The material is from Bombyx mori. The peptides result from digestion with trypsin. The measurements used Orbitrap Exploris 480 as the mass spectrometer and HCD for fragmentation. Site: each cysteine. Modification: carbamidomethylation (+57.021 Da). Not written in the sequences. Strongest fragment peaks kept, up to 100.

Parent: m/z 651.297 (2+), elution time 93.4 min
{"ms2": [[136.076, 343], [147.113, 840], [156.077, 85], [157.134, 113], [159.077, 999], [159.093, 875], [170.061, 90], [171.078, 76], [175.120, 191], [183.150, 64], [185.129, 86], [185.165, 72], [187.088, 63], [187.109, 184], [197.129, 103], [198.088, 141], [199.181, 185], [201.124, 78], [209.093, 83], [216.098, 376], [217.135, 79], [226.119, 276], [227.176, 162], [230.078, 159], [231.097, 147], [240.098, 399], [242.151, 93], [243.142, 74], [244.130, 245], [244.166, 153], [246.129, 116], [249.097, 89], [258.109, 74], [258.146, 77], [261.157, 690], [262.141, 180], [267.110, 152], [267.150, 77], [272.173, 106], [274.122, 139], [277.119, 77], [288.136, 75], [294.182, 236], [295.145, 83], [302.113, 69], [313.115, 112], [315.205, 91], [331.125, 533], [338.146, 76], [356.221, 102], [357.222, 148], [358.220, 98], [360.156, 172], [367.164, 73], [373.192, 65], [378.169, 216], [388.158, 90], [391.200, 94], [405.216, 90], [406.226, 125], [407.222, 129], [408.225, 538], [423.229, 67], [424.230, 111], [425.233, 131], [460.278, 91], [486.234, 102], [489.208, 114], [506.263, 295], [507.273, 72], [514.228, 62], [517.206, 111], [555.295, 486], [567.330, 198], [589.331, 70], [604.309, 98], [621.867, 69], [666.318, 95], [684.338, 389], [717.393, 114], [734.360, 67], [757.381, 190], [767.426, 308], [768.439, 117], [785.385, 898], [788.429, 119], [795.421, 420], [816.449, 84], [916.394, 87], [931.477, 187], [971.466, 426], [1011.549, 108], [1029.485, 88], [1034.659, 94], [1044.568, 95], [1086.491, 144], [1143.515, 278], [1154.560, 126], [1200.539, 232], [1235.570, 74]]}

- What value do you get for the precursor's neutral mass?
  Subtract 1.00728 from the m/z and multiply the result by 2: 1300.579 Da.

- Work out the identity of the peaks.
  147.113 → y1
261.157 → y2
408.225 → y3
555.295 → y4
684.338 → y5
785.385 → y6
971.466 → y7
486.234 → y7^2
1086.491 → y8
1143.515 → y9
1200.539 → y10
159.077 → b2
216.098 → b3
331.125 → b4
517.206 → b5
244.130 → y2-NH3
391.200 → y3-NH3
198.088 → b3-H2O
313.115 → b4-H2O
489.208 → a5
230.078 → internal GGD
231.097 → internal TE
267.150 → internal FF-CO
274.122 → internal DW-CO
277.119 → internal EF
288.136 → internal WT
295.145 → internal FF
302.113 → internal DW
360.156 → internal TEF-H2O
378.169 → internal TEF
159.093 → Imm-W

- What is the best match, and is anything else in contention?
  TGGDWTEFFNK
Estimated confidence: firm
Lower-ranked matches: none close